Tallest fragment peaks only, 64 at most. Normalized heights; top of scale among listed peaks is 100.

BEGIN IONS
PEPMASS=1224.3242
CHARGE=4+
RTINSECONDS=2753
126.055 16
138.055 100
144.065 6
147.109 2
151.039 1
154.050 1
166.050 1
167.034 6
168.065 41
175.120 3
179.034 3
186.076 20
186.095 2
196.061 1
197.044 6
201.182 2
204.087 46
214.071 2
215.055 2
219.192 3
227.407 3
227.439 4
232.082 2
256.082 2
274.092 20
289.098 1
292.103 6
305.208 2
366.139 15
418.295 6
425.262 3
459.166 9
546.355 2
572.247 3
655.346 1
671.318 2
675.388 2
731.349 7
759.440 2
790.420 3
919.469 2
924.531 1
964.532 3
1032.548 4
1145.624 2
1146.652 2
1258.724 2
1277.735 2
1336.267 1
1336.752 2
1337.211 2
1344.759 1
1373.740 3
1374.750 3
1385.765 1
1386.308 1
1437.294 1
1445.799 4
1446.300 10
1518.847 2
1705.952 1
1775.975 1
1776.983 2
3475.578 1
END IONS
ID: (itraq8)-IQEDEILLDK(itraq8)NITEHIR with an N-glycan of about 2206 Da, composition not settled, taking the precursor as the M+1 isotope peak, probability 0.90
Measured neutral mass: 4893.268 Da
Identified fragments: HexNAc fragment oxonium (138.055), HexNAc fragment oxonium (144.065), HexNAc-2H2O oxonium (168.065), y1 (175.120), HexNAc-H2O oxonium (186.076), HexNAc oxonium (204.087), NeuAc-H2O oxonium (274.092), NeuAc oxonium (292.103), HexHexNAc oxonium (366.139), b1 (418.295), y3 (425.262), b2 (546.355), y5 (655.346), b3 (675.388), b4 (790.420), b5 (919.469), b6 (1032.548), b7 (1145.624), b8 (1258.724), b9 (1373.740), b9 iso1 (1374.750), Y1^2 (1445.799), Y1^2 iso1 (1446.300), Y1+Fuc^2 (1518.847)

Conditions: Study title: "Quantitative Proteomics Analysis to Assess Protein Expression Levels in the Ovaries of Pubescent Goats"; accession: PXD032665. This sample is of Capra hircus origin. Sample conditions: strain: Anhui white goat; material: ovary; itraq mix: prepubertal and pubertal ovaries. Enzyme: trypsin. MS used: Q Exactive HF.